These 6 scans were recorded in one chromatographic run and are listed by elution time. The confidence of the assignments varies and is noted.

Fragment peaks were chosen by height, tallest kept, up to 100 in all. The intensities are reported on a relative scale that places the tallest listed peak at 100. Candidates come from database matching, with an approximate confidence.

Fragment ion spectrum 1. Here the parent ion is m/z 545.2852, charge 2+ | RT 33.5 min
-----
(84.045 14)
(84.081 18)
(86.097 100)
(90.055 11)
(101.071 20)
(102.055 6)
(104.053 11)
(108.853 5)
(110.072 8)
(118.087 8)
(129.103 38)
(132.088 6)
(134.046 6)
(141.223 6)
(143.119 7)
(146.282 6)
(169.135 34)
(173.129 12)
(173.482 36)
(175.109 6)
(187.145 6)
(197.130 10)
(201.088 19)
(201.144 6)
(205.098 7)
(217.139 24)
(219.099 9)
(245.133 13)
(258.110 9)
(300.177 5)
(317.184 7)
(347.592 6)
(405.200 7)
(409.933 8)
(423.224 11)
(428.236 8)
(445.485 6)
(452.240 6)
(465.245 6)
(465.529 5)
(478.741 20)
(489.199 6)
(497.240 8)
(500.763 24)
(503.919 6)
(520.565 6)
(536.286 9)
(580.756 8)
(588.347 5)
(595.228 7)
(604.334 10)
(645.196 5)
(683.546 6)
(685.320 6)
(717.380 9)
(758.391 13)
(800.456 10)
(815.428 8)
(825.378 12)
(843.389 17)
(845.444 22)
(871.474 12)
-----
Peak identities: y1 +A = 90.06; y2 +E = 219.10; y6 = 717.38; y7 +Q = 845.44; y7 2+ = 423.22; b2 +IM = 245.13; b6 = 758.39; b7 +I = 871.47; b8 2+ +E = 500.76; y2-H2O = 201.09; a2 = 217.14; precursor-H2O 2+ = 536.29; immonium E-H2O = 84.05; immonium K-NH3 = 84.08; immonium L/I = 86.10; immonium Q = 101.07; immonium E = 102.06; immonium M = 104.05
Proposed sequence: IMQEKQIEA - 95%
Intensity explained: 45%
Order not shown by the fragments: I1-M2, E4-Q6

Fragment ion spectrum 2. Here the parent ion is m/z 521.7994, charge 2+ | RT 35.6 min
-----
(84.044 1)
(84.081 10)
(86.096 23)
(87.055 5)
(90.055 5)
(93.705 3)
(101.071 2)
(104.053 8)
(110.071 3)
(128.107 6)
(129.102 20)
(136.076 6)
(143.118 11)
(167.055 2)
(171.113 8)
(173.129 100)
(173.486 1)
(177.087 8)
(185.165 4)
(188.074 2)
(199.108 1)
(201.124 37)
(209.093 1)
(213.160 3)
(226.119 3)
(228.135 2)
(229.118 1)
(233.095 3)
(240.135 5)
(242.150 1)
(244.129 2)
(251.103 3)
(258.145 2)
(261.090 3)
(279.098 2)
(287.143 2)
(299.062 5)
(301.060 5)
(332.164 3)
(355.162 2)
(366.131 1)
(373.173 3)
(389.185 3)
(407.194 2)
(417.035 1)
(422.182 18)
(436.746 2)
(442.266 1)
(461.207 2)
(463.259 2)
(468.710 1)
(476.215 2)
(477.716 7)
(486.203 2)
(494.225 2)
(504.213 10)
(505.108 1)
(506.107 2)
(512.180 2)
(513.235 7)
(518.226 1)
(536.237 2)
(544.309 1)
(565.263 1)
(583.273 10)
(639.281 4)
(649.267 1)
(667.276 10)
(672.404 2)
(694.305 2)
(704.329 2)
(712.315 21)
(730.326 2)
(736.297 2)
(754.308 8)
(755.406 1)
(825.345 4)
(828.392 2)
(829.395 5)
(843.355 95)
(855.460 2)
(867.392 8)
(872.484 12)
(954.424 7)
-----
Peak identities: y5 = 544.31; y6 +K = 672.40; y8 +AE = 872.48; y8 2+ = 436.75; b2 +AV = 171.11; b3 +A = 242.15; b9 2+ = 463.26; y2-H2O = 228.14; y2-NH3 = 229.12; y8-NH3 = 855.46; a2 = 143.12; immonium E-H2O = 84.04; immonium K-NH3 = 84.08; immonium L/I = 86.10; immonium Q = 101.07
Proposed sequence: AVAEKLGQQV - 90%
Intensity explained: 14%
Order not shown by the fragments: A1-V2, L6-Q9
Looks chimeric with: SIMEKDYSA (2+), giving y1 = 90.06; y2 = 177.09; b2 = 201.12; b3 = 332.16; b4 = 461.21; y5 = 583.27; b6 = 704.33; y6 = 712.32; y7 = 843.36; b7 = 867.39; b8 = 954.42

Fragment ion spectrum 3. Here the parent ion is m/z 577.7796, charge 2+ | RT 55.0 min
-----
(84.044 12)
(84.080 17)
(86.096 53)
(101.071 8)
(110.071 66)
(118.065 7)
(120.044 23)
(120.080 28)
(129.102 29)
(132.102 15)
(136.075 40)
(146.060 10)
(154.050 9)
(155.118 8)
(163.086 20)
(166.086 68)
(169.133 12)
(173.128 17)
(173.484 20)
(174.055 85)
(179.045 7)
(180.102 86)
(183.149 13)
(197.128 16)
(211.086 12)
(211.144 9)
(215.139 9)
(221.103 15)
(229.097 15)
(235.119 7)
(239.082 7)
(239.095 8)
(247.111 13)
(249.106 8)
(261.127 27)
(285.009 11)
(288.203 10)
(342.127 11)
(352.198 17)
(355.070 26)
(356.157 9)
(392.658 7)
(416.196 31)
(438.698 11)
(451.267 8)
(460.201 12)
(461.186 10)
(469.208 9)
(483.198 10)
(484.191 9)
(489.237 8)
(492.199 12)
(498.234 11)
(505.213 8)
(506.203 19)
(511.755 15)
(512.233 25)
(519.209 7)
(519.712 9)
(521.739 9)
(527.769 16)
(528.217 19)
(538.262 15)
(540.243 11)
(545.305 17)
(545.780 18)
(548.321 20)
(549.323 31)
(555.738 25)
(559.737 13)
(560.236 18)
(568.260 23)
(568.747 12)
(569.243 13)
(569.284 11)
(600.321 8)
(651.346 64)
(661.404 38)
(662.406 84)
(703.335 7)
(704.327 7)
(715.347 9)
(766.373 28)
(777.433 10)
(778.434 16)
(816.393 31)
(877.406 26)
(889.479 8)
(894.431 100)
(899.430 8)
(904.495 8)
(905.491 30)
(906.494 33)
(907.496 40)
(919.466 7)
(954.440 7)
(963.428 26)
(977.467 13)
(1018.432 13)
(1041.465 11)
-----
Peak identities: y1 +L = 132.10; y5 = 651.35; y6 +D = 766.37; y7 +Q = 894.43; y8 +M(ox) = 1041.47; b2 +LM(ox) = 261.13; b7 2+ = 438.70; b8 2+ +F = 512.23; y7-NH3 = 877.41; y8-CH4SO = 977.47; b2-CH4SO = 197.13; precursor-CH4SO 2+ = 545.78; immonium Q-NH3 = 84.04; immonium L/I = 86.10; immonium Q = 101.07; immonium F = 120.08
Proposed sequence: LM(ox)QDTRDFL - 99%
Intensity explained: 23%
Order not shown by the fragments: T5-D7

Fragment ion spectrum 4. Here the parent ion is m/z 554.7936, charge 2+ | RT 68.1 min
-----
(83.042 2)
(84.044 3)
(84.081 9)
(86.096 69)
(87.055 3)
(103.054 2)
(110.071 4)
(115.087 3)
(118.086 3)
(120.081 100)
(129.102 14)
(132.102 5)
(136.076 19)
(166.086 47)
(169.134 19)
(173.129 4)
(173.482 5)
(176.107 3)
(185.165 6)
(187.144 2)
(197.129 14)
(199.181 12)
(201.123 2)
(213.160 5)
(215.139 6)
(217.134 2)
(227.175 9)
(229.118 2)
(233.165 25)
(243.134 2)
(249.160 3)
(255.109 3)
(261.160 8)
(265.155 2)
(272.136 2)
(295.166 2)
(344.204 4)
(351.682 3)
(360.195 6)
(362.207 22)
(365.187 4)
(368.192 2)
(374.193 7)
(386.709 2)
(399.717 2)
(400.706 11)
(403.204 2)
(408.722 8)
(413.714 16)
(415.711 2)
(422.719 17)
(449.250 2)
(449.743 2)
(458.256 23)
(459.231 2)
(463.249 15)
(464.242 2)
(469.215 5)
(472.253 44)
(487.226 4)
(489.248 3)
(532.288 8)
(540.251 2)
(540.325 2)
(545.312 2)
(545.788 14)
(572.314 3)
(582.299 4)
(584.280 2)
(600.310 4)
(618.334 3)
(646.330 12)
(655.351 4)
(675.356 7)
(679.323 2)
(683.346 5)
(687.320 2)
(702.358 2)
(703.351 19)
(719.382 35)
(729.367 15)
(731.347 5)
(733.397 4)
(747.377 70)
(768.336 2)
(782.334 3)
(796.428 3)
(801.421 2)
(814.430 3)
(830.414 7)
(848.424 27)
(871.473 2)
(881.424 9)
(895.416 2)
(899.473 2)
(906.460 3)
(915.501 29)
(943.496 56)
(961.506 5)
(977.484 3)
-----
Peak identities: y1 +F = 166.09; y2 +V = 265.16; y3 +P = 362.21; y6 +RNT = 733.40; y7 +D = 848.42; y8 +L = 961.51; b2 +FL = 261.16; b4 +DR = 532.29; b5 +N = 646.33; b6 +T = 747.38; b6 2+ = 374.19; b7 2+ +P = 422.72; b8 +V = 943.50; b8 2+ = 472.25; y7-H2O = 830.41; y7-H2O 2+ = 415.71; b6-H2O = 729.37; b6-H2O 2+ = 365.19; b7-H2O 2+ = 413.71; a2 = 233.17; a5 = 618.33; a6 = 719.38; a8 = 915.50; precursor-H2O 2+ = 545.79; int PV-CO = 169.13; int PV = 197.13; int LD-CO = 201.12; int LD = 229.12; int DR = 272.14; int DRNT = 487.23; immonium L/I = 86.10; immonium N = 87.06; immonium F = 120.08
Proposed sequence: FLDRNTPVF - 99%
Intensity explained: 68%
Order not shown by the fragments: none

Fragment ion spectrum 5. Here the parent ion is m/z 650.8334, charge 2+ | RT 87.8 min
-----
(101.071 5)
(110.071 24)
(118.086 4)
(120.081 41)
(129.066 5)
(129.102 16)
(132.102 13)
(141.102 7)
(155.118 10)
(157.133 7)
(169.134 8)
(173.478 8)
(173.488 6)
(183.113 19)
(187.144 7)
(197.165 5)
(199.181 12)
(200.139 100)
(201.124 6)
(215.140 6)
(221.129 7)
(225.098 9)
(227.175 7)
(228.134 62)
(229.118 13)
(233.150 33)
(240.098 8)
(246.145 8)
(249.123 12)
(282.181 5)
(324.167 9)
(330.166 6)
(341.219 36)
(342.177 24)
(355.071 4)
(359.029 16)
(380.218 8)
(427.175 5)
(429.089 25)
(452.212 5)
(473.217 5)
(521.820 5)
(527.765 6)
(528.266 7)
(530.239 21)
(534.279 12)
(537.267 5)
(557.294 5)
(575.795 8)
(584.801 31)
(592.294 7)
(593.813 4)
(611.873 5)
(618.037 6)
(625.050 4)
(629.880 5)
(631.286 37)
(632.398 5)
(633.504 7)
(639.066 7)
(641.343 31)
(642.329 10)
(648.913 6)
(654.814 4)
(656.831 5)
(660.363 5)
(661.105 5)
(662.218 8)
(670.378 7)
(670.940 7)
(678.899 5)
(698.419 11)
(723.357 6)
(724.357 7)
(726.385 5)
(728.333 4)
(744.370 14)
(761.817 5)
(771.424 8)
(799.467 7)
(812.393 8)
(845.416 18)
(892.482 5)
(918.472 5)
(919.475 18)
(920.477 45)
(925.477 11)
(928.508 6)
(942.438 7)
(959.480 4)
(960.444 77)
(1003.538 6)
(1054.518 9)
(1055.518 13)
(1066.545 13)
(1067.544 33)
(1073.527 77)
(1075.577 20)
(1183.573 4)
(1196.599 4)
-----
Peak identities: y1 +V = 118.09; y3 +HS = 342.18; y4 +M = 473.22; y5 +G = 530.24; y6 +T = 631.29; y7 +I = 744.37; y8 +T = 845.42; y9 +D = 960.44; y10 +I = 1073.53; y10 2+ = 537.27; y11 2+ +L = 593.81; b2 +NL = 228.13; b3 +I = 341.22; b5 +DT = 557.29; b6 +I = 670.38; b7 +T = 771.42; b9 +GM = 959.48; b11 +HS = 1183.57; b11 2+ = 592.29; y3-H2O = 324.17; y9-H2O = 942.44; y10-H2O = 1055.52; y10-H2O 2+ = 528.27; y11-H2O 2+ = 584.80; a2 = 200.14; int TI-CO = 187.14; int LI-CO = 199.18; int ID-CO = 201.12; int TI = 215.14; int HS = 225.10; int LI = 227.18; int ID = 229.12; int IDT = 330.17; int TGMH = 427.18; immonium H = 110.07
Proposed sequence: NLIDTITGMHSV - 99%
Intensity explained: 51%
Order not shown by the fragments: H10-S11

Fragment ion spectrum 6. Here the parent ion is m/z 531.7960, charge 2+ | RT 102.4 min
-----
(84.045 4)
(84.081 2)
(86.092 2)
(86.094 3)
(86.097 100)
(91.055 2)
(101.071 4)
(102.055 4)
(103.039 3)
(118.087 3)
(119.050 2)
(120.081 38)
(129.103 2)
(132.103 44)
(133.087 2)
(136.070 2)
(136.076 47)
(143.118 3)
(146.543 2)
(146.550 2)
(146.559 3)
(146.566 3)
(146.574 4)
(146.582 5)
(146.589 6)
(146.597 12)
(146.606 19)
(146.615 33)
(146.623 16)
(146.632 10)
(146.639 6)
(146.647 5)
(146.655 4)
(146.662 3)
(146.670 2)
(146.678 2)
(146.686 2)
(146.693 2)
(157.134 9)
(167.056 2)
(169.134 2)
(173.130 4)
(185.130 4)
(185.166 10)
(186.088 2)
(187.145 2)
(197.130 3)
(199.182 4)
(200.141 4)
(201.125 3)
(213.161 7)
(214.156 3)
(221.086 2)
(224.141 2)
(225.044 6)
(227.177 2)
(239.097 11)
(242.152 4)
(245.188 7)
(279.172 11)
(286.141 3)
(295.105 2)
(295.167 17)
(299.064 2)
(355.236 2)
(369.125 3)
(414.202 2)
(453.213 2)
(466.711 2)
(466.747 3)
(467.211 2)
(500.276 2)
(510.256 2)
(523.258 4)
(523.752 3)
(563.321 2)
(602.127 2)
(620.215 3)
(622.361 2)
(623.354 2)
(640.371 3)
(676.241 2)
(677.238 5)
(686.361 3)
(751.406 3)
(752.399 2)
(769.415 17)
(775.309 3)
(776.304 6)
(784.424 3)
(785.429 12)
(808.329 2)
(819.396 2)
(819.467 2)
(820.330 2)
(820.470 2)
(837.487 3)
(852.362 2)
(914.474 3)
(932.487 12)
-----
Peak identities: y1 +I = 132.10; y2 +F = 279.17; y5 +GQV = 563.32; b2 +AL = 185.13; b5 +DSL = 500.28; b8 +GQV = 784.42; b9-NH3 = 914.47; a2 = 157.13; immonium Q-NH3 = 84.05; immonium L/I = 86.10; immonium Q = 101.07; immonium F = 120.08
Proposed sequence: ALDSLGQVFI - 80%; else anything else - 20%

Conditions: The sample was taken from Homo sapiens. Recorded for this sample: run type: fraction series; strain: SK-N-MC expressing HLA-A*02:01; material: cells; health: Ewing sarcoma; treatment: interferon gamma; dose: 100 IU/mL; time: 24 h; extract: HLA class I peptides (bb7.2 immunoprecipitation); fraction: 2. There was no protease digestion in this experiment. Spectra were acquired by HCD fragmentation; the instrument was Orbitrap Fusion.